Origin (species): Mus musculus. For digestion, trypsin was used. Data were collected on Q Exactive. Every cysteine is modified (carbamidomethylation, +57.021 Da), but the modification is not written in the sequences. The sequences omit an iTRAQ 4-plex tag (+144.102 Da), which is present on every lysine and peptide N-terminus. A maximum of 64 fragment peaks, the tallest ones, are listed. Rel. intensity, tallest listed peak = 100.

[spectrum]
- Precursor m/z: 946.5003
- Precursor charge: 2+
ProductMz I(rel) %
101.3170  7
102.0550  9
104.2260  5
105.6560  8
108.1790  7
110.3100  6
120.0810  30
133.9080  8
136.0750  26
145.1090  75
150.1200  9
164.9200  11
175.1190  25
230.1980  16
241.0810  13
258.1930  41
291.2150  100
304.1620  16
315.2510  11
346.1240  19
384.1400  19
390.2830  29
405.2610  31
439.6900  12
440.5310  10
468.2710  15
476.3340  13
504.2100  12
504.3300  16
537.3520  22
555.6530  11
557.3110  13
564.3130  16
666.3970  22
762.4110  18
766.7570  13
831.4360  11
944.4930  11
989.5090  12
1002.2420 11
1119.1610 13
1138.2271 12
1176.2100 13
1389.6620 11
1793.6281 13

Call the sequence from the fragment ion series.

The neutral mass is 1890.986 Da for the 2+ precursor at m/z 946.5003.

y series, read from the C-terminus, beginning at water plus a proton (19.018):
y1 291.2150: +272.1972 = K(+144.10)
y2 390.2830: +99.0680 = V
y3 537.3520: +147.0690 = F
y4 666.3970: +129.0450 = E
y6 944.4930: +278.0960 = perhaps D + Y, or F + M (order unknown)
Whole peptide (MH+) minus the last y ion: 947.50 = a gap that this step does not resolve

The b series is read from the N-terminus and starts from a proton (1.007):
b1 258.1930: +257.1857 = L/I with the terminal +144.10
b2 405.2610: +147.0680 = F
b3 504.3300: +99.0690 = V
b5 762.4110: +258.0810 = a gap consistent with E + E

b 762.4110 plus y 944.4930 differs from the neutral mass plus two protons by 186.10 = perhaps W, or S + V (order unknown)

What the steps support is LFV<gap 258.0810><gap 186.10><gap 278.0960>EFVK; they leave the rest open. L = Leu or Ile.

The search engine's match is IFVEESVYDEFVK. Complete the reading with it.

EE weighs 258.085, for the gap of 258.0810.
SV weighs 186.100, for the gap of 186.10.
YD weighs 278.090, for the gap of 278.0960.
The whole peptide comes to 1890.986 Da, against 1890.986 measured.

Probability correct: 99%
Interpreted peaks: y_1+ (291.2150); y_2+ (390.2830); y_3+ (537.3520); y_4+ (666.3970); y_6+ (944.4930); b_1+ (258.1930); b_2+ (405.2610); b_3+ (504.3300); b_5+ (762.4110); b_6-H2O+ (831.4360); a_1+ (230.1980); a_3+ (476.3340); internal-EES (346.1240); immonium E (102.0550); immonium F (120.0810); immonium Y (136.0750); cleaved tag (145.1090)